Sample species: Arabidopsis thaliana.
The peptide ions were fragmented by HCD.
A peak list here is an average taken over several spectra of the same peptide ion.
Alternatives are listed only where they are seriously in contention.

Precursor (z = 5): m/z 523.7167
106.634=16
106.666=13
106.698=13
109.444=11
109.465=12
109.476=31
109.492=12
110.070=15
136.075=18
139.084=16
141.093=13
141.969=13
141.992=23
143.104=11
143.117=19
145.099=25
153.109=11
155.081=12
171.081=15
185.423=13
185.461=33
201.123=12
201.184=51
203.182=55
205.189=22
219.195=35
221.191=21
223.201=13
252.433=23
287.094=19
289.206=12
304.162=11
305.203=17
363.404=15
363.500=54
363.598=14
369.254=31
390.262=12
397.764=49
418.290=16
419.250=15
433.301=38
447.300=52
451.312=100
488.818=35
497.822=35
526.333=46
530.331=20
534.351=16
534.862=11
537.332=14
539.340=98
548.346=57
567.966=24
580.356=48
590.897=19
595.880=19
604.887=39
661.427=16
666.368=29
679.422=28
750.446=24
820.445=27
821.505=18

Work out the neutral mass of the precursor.
M = (m/z − 1.00728) × 5 = 2613.547 Da.

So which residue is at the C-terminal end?
Lysine, K.

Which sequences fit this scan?
[+304.2054]-K[+304.2054]GVTTIIGGGDSVAAVEK[+304.2054] [99%]

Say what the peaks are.
int GGGD (287.094) | intact tag (305.203) | b_1++ (369.254) | b_2++ (397.764) | y_1-H2O (433.301) | b_3++ (447.300) | y_1 (451.312) | b_4-H2O++ (488.818) | b_4++ (497.822) | b_5-H2O++ (539.340) | b_5++ (548.346) | y_2 (580.356) | b_6-H2O++ (595.880) | b_6++ (604.887) | b_7++ (661.427) | y_3 (679.422) | y_4 (750.446)

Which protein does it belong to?
Phosphoglycerate kinase 1, chloroplastic (PGK1, Q9LD57), residues 424 to 441; it is shared, with other genes numbering 2.

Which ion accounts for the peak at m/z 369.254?
At m/z 369.254: b_1++, corresponding to the first residue (K), charge 2+.